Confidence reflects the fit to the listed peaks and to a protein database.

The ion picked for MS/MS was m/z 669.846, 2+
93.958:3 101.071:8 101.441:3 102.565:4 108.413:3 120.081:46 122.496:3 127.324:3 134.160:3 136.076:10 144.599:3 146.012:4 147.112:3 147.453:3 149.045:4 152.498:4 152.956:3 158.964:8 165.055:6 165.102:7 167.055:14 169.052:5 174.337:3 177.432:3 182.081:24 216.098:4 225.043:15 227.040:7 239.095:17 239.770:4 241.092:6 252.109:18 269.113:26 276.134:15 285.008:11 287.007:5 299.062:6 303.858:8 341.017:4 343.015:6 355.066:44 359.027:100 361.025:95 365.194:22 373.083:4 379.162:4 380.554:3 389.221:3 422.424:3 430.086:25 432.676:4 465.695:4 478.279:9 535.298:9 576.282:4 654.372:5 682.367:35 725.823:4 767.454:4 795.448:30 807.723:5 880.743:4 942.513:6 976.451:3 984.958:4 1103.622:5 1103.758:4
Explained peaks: y1 at 182.08 | y2 at 269.11 | b2 at 252.11 | b3 at 365.19 | b4 at 478.28 | b5 at 535.30 | b6 at 682.37 | b7 at 795.45 | b8 at 942.51 | y3-H2O at 379.16 | b7-H2O^2 at 389.22 | a6 at 654.37 | a7 at 767.45 | imm Q at 101.07 | imm F at 120.08 | imm Y at 136.08
Interpretation: NHLIGFIFQSY
Chance of being right: 99%
Modified residues: none
Chemical formula: C65H91N15O16
Calculated mass: 1337.6768 Da
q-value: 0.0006
Species: Nitrososphaera viennensis
Measured neutral mass: 1337.677 Da
Residues the ladder does not order: N1-H2

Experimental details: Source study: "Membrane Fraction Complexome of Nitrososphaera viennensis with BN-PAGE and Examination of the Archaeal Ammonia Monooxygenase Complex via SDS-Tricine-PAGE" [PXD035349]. Material from Nitrososphaera viennensis EN76 was analysed. Sample details: strain: EN76; material: membrane fraction; medium: freshwater medium with ammonium chloride and pyruvate; setting: continuous bioreactor culture; extract: n-dodecyl-beta-D-maltoside solubilised membrane proteins, gel bands. Proteolytic enzyme: trypsin. Run on Q Exactive HF. These are deconvoluted peaks, so an ion of higher charge, the precursor included, can appear at its 1+ m/z.